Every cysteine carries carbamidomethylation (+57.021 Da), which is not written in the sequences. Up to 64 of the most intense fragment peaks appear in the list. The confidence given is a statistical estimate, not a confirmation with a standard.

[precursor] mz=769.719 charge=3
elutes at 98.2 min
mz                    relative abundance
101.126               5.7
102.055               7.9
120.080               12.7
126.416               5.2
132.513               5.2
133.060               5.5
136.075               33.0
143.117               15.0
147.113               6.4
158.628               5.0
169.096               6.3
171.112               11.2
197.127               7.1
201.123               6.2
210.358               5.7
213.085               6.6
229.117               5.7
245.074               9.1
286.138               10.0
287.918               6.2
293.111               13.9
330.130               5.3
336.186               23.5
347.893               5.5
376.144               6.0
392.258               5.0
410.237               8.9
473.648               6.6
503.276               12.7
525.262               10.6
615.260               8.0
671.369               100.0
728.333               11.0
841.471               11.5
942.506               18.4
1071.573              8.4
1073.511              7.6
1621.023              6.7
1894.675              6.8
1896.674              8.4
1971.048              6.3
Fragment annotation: 147.113 y1 +K, 503.276 y4 +LQD, 671.369 y6 +PA, 336.186 y6++, 841.471 y8 +AV, 1071.573 y10 +ET, 171.112 b2 +GL, 286.138 b3 +D, 615.260 b6 +EEA, 728.333 b7 +L, 1073.511 b10 +TML, 143.117 a2, 169.096 internal PA, 197.127 internal VP, 201.123 internal LD-CO, 229.117 internal LD, 245.074 internal DE, 293.111 internal YE, 330.130 internal EEA, 410.237 internal PALQ, 525.262 internal PALQD, 102.055 imm E, 136.075 imm Y
Best candidate: GLDEEALTMLYETAVPALQDK
Match confidence: high, 99%
Chemical formula: C101H163N23O36S | Intensity explained: 73% | Precursor neutral mass: 2306.135 Da

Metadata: The sample derives from Marchantia polymorpha. Conditions of this sample: run type: fraction series; material: thallus with rhizoids; pooled conditions: Tak-1, Tak-2, Mpfer-1, Mpmri-1; extract: strong cation exchange fractionation; fraction: SCX fraction 6. The digesting enzyme was trypsin. The spectra come from Q Exactive Plus, and fragmentation was by HCD.